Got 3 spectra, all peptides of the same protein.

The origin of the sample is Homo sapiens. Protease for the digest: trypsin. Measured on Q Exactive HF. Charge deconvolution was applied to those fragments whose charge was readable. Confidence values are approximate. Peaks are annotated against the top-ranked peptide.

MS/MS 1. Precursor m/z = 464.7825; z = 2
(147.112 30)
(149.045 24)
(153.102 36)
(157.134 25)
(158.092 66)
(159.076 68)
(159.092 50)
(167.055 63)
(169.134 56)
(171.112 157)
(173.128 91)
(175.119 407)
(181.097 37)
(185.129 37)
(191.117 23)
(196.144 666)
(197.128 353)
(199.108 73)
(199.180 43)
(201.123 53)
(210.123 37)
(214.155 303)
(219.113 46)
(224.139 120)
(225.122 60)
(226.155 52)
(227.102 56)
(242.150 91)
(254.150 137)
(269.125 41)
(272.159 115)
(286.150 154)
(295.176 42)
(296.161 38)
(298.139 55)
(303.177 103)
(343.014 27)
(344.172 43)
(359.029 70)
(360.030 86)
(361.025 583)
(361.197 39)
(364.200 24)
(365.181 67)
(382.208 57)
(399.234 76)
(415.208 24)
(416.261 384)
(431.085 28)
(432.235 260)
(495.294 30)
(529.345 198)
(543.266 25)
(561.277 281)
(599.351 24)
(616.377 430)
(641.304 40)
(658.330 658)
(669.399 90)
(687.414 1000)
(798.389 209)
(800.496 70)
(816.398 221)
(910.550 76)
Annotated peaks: 175.119 -> y1, 303.177 -> y2, 416.261 -> y3, 529.345 -> y4, 616.377 -> y5, 687.414 -> y6, 800.496 -> y7, 242.150 -> b2, 158.092 -> y1-NH3, 286.150 -> y2-NH3, 399.234 -> y3-NH3, 599.351 -> y5-NH3, 669.399 -> y6-H2O, 224.139 -> b2-H2O, 225.122 -> b2-NH3, 295.176 -> b3-H2O, 296.161 -> b3-NH3, 382.208 -> b4-H2O, 495.294 -> b5-H2O, 214.155 -> a2, 157.134 -> internal IA-CO, 159.076 -> internal AS, 173.128 -> internal SI-CO, 185.129 -> internal IA, 201.123 -> internal SI, 254.150 -> internal IAS-H2O, 272.159 -> internal IAS
Proposed sequence: QIASIIQR
Probability correct: 99%

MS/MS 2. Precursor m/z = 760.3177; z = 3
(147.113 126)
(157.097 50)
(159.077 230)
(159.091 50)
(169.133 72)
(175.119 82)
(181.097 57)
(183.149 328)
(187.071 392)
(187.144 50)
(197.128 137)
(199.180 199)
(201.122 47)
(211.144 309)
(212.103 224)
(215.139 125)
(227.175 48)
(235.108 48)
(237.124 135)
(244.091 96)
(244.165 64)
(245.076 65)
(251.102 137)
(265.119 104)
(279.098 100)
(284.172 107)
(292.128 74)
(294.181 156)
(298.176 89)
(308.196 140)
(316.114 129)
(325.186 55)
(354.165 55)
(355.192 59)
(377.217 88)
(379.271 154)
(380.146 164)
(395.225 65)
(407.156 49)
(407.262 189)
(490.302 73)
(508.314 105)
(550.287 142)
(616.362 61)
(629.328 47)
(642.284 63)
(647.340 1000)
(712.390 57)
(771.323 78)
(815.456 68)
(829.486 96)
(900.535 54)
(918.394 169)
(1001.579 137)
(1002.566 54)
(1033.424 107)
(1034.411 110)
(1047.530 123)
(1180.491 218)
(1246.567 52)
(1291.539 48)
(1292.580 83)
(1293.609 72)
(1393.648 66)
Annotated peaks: 147.113 -> y1, 284.172 -> y2, 642.284 -> y5, 771.323 -> y6, 918.394 -> y7, 1033.424 -> y8, 1180.491 -> y9, 187.071 -> b2, 316.114 -> b3, 159.077 -> a2, 380.146 -> internal TYD, 407.156 -> internal DYQ
Proposed sequence: GEELTYDYQFDFEDDQHK
Probability correct: 99%

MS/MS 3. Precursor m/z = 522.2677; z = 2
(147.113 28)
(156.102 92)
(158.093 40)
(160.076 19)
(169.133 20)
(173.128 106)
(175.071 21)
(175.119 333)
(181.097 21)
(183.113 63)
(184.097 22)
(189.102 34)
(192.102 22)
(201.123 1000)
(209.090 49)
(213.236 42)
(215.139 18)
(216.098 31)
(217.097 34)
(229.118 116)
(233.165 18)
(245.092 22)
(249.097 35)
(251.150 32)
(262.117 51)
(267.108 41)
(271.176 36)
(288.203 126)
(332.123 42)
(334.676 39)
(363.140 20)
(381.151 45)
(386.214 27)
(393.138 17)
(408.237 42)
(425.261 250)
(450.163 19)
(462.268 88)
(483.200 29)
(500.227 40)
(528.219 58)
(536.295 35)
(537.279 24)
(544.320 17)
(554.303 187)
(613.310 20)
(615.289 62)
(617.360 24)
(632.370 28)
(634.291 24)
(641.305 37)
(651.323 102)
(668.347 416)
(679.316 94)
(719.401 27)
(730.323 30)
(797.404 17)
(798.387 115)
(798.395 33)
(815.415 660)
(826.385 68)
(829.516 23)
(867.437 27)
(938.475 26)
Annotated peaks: 175.119 -> y1, 288.203 -> y2, 425.261 -> y3, 554.303 -> y4, 668.347 -> y5, 334.676 -> y5 2+, 815.415 -> y6, 229.118 -> b2, 158.093 -> y1-NH3, 271.176 -> y2-NH3, 408.237 -> y3-NH3, 536.295 -> y4-H2O, 537.279 -> y4-NH3, 651.323 -> y5-NH3, 797.404 -> y6-H2O, 798.387 -> y6-NH3, 201.123 -> a2, 249.097 -> internal EH-H2O, 251.150 -> internal HL, 262.117 -> internal FN, 267.108 -> internal EH, 363.140 -> internal NEH-H2O, 381.151 -> internal NEH, 528.219 -> internal FNEH
Proposed sequence: DIFNEHLR
Probability correct: 99%

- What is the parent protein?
  Histone-lysine N-methyltransferase 2D (KMT2D, O14686).